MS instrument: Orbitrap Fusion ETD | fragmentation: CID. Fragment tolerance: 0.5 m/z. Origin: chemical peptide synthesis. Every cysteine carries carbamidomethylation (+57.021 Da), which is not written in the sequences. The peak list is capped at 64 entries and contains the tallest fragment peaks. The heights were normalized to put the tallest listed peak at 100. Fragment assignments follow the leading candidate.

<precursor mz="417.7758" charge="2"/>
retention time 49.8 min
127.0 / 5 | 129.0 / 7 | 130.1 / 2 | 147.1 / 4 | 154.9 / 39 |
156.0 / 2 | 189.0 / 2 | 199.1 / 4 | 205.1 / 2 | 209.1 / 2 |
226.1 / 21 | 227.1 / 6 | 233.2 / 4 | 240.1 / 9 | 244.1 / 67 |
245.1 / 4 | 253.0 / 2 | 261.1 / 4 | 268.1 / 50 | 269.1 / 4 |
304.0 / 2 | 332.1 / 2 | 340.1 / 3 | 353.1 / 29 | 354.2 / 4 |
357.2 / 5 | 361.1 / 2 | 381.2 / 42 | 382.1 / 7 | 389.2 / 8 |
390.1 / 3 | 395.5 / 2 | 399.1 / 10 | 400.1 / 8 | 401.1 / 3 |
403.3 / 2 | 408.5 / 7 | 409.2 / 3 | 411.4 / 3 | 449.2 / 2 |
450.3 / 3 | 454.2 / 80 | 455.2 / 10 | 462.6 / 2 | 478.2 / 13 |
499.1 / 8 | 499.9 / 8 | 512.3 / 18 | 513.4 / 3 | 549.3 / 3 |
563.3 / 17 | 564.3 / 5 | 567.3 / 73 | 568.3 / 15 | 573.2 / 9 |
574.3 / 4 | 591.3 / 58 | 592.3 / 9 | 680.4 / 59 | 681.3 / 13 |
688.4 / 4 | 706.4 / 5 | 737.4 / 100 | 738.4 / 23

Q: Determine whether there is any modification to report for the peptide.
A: No reportable modification.

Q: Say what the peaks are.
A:
mz,ion
127.0,a2
129.0,y1-H2O
147.1,y1
154.9,b2
226.1,y2-H2O
240.1,a3
244.1,y2
268.1,b3
340.1,y3-NH3
357.2,y3
381.2,b4
382.1,b4 iso1
454.2,y4
455.2,y4 iso1
478.2,b5
549.3,y5-H2O
563.3,a6
567.3,y5
568.3,y5 iso1
573.2,b6-H2O
574.3,b6-H2O iso1
591.3,b6
592.3,b6 iso1
680.4,y6
681.3,y6 iso1
688.4,b7
737.4,y7
738.4,y7 iso1

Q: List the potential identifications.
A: PGILPLPK
P(correct): 99%

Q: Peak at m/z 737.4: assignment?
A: At m/z 737.4: y7, corresponding to the last 7 residues (GILPLPK), charge 1+.

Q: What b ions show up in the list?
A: b2, b3, b4, b5, b6 and b7.

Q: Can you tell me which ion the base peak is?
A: m/z 737.4 is assigned as y7, that is, the last 7 residues (GILPLPK), charge 1+.